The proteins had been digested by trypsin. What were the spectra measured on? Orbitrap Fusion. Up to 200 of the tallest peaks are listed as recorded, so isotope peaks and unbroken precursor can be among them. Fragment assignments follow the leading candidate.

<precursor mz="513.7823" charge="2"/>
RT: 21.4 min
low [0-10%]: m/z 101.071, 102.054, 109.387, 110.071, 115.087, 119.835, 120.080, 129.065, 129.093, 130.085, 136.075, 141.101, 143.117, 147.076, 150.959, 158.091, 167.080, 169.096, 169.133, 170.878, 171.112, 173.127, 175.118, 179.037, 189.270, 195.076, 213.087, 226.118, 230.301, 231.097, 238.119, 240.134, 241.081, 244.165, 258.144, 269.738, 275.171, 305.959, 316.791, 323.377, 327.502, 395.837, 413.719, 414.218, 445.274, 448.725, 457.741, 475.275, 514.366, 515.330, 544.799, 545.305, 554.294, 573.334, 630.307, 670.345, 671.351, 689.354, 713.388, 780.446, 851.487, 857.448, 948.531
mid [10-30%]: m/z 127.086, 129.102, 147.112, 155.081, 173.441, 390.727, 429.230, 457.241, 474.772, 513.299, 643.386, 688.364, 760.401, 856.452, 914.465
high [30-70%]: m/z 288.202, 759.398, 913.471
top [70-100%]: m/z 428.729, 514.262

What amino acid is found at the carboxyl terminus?
K, that is, lysine.

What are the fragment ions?
ion	m/z
y1	147.112
y2	275.171
y4	445.274
y5	573.334
y6	688.364
y7	759.398
y8	856.452
y8++	428.729
y9	913.471
y9++	457.241
b2	171.112
y1-H2O	129.102
y1-NH3	130.085
y2-NH3	258.144
y6-H2O	670.345
y9-NH3++	448.725
a2	143.117
int(GP-CO)	127.086
int(PA-CO)	141.101
int(GP)	155.081
int(PA)	169.096
int(GPA)	226.118
immonium Q	101.071
y8++ M+1	429.230
y9++ M+1	457.741
y6-H2O M+1	671.351
y7 M+1	760.401
y8 M+1	857.448

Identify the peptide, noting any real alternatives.
IGPAS[+27.9949]QGLQK (probable)

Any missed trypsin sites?
The peptide contains none.

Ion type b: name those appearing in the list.
b2.

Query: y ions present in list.
y1, y2, y4, y5, y6, y7, y8 and y9.